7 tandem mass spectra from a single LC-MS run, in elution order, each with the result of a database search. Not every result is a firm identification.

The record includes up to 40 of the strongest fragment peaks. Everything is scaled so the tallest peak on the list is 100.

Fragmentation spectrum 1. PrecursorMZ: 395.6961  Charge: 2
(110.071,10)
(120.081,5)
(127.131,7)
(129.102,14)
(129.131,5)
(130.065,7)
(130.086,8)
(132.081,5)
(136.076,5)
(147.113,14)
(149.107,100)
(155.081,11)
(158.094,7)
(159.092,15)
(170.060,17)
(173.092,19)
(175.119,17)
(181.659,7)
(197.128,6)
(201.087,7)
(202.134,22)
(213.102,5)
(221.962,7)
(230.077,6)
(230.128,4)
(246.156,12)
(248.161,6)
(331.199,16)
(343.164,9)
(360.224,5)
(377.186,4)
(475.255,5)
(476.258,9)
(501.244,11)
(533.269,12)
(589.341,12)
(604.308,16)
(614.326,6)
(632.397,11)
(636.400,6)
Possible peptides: {"WASAEAR": "almost certain"}
Measured neutral mass: 789.378 Da
Marked peaks:
158.094 y1-17
159.092 imm(W)
175.119 y1
230.128 a2
246.156 y2
533.269 y5
604.308 y6

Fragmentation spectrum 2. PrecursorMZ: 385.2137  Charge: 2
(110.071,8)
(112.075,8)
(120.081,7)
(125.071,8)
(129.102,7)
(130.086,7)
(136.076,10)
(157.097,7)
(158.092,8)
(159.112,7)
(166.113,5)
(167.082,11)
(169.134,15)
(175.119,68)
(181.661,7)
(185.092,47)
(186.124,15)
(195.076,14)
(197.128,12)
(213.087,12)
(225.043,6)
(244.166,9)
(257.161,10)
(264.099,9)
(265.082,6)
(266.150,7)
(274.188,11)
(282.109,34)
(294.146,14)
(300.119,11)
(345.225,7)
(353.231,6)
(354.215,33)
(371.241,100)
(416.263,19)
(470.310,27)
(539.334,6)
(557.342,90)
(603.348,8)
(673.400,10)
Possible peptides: {"DPSVPVR": "almost certain"}
Measured neutral mass: 768.413 Da
Marked peaks:
158.092 y1-17
169.134 int(VP-28)
175.119 y1
185.092 a2
195.076 b2-18
197.128 int(VP)
213.087 b2
257.161 y2-17
274.188 y2
282.109 b3-18
300.119 b3
353.231 y3-18
354.215 y3-17
371.241 y3
470.310 y4
539.334 y5-18
557.342 y5

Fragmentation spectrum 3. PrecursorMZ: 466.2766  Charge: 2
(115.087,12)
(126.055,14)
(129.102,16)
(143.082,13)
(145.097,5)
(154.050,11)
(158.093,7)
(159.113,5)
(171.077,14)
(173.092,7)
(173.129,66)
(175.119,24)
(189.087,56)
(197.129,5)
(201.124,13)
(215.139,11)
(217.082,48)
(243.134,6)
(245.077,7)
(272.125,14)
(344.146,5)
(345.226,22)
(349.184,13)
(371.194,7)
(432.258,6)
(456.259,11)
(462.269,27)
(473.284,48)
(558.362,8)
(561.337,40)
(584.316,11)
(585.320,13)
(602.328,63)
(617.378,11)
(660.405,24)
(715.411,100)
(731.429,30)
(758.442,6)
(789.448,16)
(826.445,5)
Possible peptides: {"SIDEVKIK": "about even"}
Measured neutral mass: 930.539 Da
Marked peaks:
129.102 y1-18
173.129 a2
201.124 b2
731.429 y6
Likely also present: AAEVVLSSR, 2+, precursor 466.26. Ions: b2 143.082, y1 175.119, b3 272.125, y3 349.184, b4 371.194, y4 462.269, y5 561.337, y6 660.405, y7 789.448

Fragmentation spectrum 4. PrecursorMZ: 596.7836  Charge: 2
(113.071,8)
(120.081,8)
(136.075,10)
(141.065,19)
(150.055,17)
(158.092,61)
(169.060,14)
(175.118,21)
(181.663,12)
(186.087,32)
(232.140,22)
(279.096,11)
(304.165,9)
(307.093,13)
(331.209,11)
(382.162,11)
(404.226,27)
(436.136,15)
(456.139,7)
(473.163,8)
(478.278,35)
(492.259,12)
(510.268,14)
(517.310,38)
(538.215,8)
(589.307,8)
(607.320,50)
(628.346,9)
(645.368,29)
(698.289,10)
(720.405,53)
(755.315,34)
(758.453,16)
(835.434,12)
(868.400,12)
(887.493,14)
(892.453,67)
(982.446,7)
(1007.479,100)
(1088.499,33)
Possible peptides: {"NADGDIEFVGR": "almost certain"}
Measured neutral mass: 1191.553 Da
Marked peaks:
120.081 imm(F)
158.092 a2
169.060 b2-17
175.118 y1
186.087 b2
232.140 y2
304.165 y5^2+
331.209 y3
456.139 b5-17
473.163 b5
478.278 y4
589.307 y5-18
607.320 y5
720.405 y6
835.434 y7
892.453 y8
1007.479 y9

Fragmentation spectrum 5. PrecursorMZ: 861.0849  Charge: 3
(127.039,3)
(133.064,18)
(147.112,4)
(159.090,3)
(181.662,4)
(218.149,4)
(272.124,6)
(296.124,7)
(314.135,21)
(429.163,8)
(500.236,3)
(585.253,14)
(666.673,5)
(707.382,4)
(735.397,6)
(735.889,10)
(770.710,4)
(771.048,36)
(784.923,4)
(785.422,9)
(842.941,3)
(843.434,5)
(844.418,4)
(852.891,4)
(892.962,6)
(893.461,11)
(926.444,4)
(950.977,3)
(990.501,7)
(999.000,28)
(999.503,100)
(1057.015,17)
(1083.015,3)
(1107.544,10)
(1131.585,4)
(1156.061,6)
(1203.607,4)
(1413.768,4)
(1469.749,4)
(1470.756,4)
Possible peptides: {"VGDPTDPDTDVGPLATEQGRNEVAK": "highly likely"}
Measured neutral mass: 2580.233 Da
Marked peaks:
147.112 y1
218.149 y2
272.124 b3
296.124 int(DPT-18)
314.135 int(DPT)
429.163 int(DPTD)
585.253 b6
735.397 y14^2+
770.710 y22^3+
784.923 y15^2+
892.962 y17^2+
893.461 y17^2+ isotope
990.501 y19-17^2+
999.000 y19^2+
1131.585 y10

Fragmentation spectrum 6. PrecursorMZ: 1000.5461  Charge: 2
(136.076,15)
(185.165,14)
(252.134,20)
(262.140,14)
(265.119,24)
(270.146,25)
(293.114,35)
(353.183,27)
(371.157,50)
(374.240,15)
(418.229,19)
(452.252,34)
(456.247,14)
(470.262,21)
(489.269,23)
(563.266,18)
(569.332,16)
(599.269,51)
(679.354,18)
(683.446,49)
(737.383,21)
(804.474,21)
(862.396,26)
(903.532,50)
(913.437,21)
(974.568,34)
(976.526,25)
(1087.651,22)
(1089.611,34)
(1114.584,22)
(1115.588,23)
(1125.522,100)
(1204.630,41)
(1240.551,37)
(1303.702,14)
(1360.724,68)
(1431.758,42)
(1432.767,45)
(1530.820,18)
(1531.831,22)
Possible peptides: {"TPATVVAGVDLGDAVFAAAVR": "highly likely"}
Measured neutral mass: 1999.078 Da
Marked peaks:
252.134 b3-18
270.146 b3
353.183 b4-18
452.252 b5-18
470.262 b5
569.332 b6
804.474 y8
976.526 y10
1089.611 y11
1204.630 y12
1303.702 y13
1360.724 y14
1431.758 y15
1432.767 y15 isotope
1530.820 y16
1531.831 y16 isotope

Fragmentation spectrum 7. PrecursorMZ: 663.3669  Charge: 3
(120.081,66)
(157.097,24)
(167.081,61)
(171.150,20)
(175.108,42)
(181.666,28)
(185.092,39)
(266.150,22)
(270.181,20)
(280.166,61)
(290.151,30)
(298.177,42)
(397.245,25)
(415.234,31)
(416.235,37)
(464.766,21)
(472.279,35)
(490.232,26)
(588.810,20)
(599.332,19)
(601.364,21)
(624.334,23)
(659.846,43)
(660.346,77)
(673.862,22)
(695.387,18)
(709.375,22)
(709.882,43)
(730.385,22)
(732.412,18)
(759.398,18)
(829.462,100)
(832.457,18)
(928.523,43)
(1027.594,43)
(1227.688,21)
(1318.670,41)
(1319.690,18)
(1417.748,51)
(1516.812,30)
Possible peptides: {"AAFAEPGPHLIDVVVPSLVG": "highly likely"}
Measured neutral mass: 1987.079 Da
Marked peaks:
120.081 imm(F)
157.097 y2-18
175.108 y2
270.181 y3-18
280.166 int(PSL-18)
290.151 b3
298.177 int(PSL)
397.245 int(VPSL)
472.279 y5
490.232 b5
659.846 b13^2+
709.375 b14^2+
1318.670 b13
1417.748 b14
1516.812 b15

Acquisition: The sample was taken from Mycobacterium tuberculosis H37Rv. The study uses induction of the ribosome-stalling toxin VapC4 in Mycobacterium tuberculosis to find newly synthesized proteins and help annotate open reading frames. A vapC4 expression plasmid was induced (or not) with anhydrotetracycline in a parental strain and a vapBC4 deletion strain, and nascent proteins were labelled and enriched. The digestion used trypsin. Instrument for these spectra: Orbitrap Eclipse.